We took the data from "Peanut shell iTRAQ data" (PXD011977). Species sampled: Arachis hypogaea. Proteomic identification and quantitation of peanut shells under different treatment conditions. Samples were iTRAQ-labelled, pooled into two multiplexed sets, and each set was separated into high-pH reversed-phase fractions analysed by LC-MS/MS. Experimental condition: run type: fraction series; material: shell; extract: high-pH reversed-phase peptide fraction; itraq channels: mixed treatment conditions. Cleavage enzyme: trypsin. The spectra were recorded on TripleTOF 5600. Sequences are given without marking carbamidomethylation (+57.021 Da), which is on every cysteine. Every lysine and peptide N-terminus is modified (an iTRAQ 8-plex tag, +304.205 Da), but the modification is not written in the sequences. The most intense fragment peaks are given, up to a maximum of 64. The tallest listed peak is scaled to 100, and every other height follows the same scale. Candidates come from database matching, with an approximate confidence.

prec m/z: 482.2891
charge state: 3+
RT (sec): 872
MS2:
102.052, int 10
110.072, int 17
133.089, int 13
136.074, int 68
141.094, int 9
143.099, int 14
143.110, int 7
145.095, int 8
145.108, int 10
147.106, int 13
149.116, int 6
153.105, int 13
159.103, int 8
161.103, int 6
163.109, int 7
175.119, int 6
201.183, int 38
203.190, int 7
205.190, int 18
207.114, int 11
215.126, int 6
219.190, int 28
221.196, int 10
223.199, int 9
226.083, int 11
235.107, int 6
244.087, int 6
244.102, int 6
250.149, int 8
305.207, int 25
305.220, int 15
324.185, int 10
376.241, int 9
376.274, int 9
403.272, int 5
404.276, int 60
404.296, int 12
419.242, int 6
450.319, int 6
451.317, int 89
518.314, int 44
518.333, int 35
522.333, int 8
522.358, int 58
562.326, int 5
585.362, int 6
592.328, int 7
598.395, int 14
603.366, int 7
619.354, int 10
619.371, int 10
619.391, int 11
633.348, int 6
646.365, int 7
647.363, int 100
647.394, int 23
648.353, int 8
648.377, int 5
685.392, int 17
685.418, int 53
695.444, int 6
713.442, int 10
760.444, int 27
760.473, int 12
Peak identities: [(451.317, "y1 +K"), (522.358, "y2 +A"), (685.418, "y3 +Y"), (404.276, "b1 +V"), (518.333, "b2 +N"), (647.363, "b3 +E"), (760.444, "b4 +I"), (619.371, "a3"), (207.114, "int YA-CO"), (235.107, "int YA"), (136.074, "imm(Y)")]
Top candidate: VNEIYAK
Confidence: 99%
Monoisotopic mass: 1443.8547 Da; Share of listed intensity explained: 46%; Bond coverage: 6 of 6; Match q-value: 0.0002